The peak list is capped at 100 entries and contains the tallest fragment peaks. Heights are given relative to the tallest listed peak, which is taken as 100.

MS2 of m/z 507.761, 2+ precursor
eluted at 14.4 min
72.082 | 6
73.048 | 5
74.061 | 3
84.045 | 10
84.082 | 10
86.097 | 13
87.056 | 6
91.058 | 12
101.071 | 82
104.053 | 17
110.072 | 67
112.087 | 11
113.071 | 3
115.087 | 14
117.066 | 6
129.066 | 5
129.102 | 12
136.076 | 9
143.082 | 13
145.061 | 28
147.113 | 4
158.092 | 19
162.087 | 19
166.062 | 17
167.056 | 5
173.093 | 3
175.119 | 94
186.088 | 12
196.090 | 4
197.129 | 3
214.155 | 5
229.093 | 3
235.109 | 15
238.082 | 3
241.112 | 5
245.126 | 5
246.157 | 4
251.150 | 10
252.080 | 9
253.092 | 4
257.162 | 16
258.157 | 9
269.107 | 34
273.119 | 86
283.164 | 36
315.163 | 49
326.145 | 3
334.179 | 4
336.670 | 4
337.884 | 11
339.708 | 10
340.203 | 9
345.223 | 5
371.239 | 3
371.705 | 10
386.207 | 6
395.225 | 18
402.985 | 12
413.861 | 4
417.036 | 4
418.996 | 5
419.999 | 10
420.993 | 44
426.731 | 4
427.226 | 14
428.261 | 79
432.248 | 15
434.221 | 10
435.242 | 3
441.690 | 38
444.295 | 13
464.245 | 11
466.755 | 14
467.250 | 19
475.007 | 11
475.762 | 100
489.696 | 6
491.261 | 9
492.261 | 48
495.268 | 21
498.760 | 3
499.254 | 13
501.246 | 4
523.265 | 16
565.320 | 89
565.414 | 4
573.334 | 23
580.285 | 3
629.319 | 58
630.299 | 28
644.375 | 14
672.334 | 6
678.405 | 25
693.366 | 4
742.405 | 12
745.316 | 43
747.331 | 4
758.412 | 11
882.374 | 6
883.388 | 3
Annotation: 175.119 -> y1 +R, 435.242 -> y3 +LM[Oxidation], 492.261 -> y4 +G, 629.319 -> y5 +H, 315.163 -> y5 2+, 742.405 -> y6 +L, 371.705 -> y6 2+, 464.245 -> y8 2+ +GQ, 145.061 -> b2 +SG, 273.119 -> b3 +Q, 386.207 -> b4 +L, 523.265 -> b5 +H, 580.285 -> b6 +G, 693.366 -> b7 +L, 158.092 -> y1-NH3, 258.157 -> y2-CH4SO, 371.239 -> y3-CH4SO, 428.261 -> y4-CH4SO, 565.320 -> y5-CH4SO, 283.164 -> y5-CH4SO 2+, 678.405 -> y6-CH4SO, 339.708 -> y6-CH4SO 2+, 427.226 -> y7-NH3 2+, 432.248 -> y8-CH4SO 2+, 117.066 -> a2, 245.126 -> a3, 495.268 -> a5, 475.762 -> precursor-CH4SO 2+, 498.760 -> precursor-H2O 2+, 499.254 -> precursor-NH3 2+, 84.045 -> immonium Q-NH3, 86.097 -> immonium L/I, 101.071 -> immonium Q, 104.053 -> immonium M, 110.072 -> immonium H, 112.087 -> immonium R-NH3
Candidate: SGQLHGLM[Oxidation]R
Probability correct: 99%
Next best: none in contention
Modifications: oxidation on M8; Share of listed intensity explained: 61%; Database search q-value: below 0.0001; Protein's organism: Frankia alni; Neutral mass: 1013.507 Da; Order not shown by the fragments: none

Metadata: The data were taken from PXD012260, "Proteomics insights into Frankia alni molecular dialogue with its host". Source species: Frankia alni ACN14a. Experimental condition: strain: ACN14a. Digestion protease: trypsin. Spectra from Q Exactive.